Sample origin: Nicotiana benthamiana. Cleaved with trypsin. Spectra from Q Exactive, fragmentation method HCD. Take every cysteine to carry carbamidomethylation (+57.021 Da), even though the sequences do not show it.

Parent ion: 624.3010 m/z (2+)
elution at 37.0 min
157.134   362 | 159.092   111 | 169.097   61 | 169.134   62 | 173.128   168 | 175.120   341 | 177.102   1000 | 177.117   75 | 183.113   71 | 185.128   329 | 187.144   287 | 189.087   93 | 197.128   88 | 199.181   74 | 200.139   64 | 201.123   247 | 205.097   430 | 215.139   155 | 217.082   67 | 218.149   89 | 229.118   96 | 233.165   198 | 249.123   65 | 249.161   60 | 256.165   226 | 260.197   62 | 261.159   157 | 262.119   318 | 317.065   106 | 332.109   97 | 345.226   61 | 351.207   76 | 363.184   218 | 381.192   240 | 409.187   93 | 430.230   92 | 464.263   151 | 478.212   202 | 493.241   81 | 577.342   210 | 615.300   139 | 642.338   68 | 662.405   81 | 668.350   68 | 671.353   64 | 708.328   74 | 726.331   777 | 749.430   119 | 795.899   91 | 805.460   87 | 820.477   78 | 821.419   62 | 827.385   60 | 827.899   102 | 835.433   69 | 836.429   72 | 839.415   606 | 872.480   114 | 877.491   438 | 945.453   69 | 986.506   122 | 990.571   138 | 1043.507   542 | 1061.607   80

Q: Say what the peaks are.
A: {"y3": 363.184, "y4": 478.212, "y6": 726.331, "y7": 839.415, "y9": 1043.507, "b2": 205.097, "b3": 262.119, "b4": 409.187, "a2": 177.102, "a4": 381.192, "prec-H2O++": 615.300, "internal IT-CO": 187.144, "internal SE-CO": 189.087, "internal IT-H2O": 197.128, "internal IT": 215.139, "internal SE": 217.082, "internal FI-CO": 233.165, "internal TF": 249.123, "internal FI": 261.159, "internal DSE": 332.109}

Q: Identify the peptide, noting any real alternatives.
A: {"GFGFITFDSEK": "99%"}

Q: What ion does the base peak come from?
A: The identity of the m/z 177.102 peak is a2: the first 2 residues (GF), charge 1+, minus CO.

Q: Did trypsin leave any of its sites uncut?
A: No site was missed.

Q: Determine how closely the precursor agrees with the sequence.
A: The calculated value is m/z 624.3008, and the resulting error is +0.4 ppm.